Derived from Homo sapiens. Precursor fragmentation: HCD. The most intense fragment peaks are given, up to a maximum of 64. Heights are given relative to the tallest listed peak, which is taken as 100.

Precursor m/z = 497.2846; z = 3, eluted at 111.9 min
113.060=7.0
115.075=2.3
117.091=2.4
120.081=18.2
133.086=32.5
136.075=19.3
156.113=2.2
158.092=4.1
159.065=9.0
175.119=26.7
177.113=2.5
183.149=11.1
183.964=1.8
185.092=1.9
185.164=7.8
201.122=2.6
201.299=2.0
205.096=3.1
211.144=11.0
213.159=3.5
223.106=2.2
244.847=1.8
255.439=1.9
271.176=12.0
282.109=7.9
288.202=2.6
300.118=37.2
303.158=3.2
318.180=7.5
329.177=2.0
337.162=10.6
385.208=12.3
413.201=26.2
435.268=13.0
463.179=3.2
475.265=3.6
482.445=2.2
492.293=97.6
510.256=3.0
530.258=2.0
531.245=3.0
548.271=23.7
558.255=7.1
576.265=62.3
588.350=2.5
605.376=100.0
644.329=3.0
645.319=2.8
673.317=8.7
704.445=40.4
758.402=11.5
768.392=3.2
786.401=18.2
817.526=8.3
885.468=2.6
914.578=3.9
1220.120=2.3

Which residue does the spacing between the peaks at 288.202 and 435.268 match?
Gap 147.066: phenylalanine (F), residue mass 147.068.

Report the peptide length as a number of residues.
A total of 13 residues.

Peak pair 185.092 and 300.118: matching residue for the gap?
Delta = 115.026; match: aspartate (D) (residue mass 115.027).

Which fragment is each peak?
120.081 = imm F | 136.075 = imm Y | 158.092 = y1-NH3 | 175.119 = y1 | 183.149 = int PL-CO | 185.092 = b2 | 185.164 = int LV-CO | 205.096 = int GF | 211.144 = int PL | 213.159 = int LV | 271.176 = y2-NH3 | 282.109 = b3-H2O | 288.202 = y2 | 300.118 = b3 | 318.180 = int LGF | 385.208 = a4 | 413.201 = b4 | 435.268 = y3 | 475.265 = y4-NH3 | 492.293 = y4 | 548.271 = a5 | 558.255 = b5-H2O | 576.265 = b5 | 588.350 = y5-NH3 | 605.376 = y5 | 645.319 = a6 | 673.317 = b6 | 704.445 = y6 | 758.402 = a7 | 768.392 = b7-H2O | 786.401 = b7 | 817.526 = y7 | 885.468 = b8 | 914.578 = y8

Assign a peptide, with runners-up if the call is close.
PSDLYPLVLGFLR
Conf.: 99%

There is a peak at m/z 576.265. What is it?
The peak at m/z 576.265 is b5: the first 5 residues (PSDLY), charge 1+.

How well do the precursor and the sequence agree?
The m/z calculates to 497.2853, so the error is -1.4 ppm.

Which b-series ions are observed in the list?
b2, b3, b4, b5, b6, b7 and b8.

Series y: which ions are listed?
y1, y2, y3, y4, y5, y6, y7 and y8.